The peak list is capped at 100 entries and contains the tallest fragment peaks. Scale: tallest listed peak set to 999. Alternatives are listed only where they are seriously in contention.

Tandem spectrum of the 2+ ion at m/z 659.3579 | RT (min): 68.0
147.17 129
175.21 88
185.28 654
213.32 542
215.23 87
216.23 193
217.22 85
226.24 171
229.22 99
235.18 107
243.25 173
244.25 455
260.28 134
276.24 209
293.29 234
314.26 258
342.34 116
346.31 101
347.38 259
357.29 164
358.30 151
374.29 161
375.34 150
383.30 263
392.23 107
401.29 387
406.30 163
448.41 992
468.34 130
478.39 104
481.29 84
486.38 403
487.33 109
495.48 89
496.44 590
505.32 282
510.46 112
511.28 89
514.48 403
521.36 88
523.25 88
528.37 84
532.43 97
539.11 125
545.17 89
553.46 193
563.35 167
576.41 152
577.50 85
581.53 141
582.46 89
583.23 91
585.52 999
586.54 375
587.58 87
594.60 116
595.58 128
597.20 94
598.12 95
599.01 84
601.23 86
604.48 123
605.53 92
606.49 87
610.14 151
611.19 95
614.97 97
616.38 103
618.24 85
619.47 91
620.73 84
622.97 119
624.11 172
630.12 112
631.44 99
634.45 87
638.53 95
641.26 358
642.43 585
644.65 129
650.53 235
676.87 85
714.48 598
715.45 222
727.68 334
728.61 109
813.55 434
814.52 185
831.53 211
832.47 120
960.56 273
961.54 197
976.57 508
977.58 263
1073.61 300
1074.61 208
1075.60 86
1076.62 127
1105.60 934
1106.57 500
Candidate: VLEM[+31.9898]VEPLVTR
Probability: 0.90
Mods: dioxidation on M4; Formula: C57H100N14O19S; Precursor error: +0.2 ppm; Share of listed intensity explained: 38%; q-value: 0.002; Residues whose order the peaks leave open: V1-L2, P7-L8
What each peak is: 175.21 is y1, 185.28 is a2, 213.32 is b2, 276.24 is y2, 293.29 is y5^2+, 314.26 is a3, 342.34 is b3, 357.29 is y3-18, 375.34 is y3, 505.32 is b4, 553.46 is y9^2+, 585.52 is y5, 586.54 is y5 13C, 650.53 is precursor-18^2+, 714.48 is y6, 715.45 is y6 13C, 813.55 is y7, 814.52 is y7 13C, 976.57 is y8, 977.58 is y8 13C, 1105.60 is y9, 1106.57 is y9 13C

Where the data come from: Recorded for this sample: material: plasma extracellular vesicles. The digesting enzyme was trypsin. How were the spectra acquired? On Orbitrap Fusion Lumos, using HCD. Expect fragment mass errors of up to 0.5 m/z.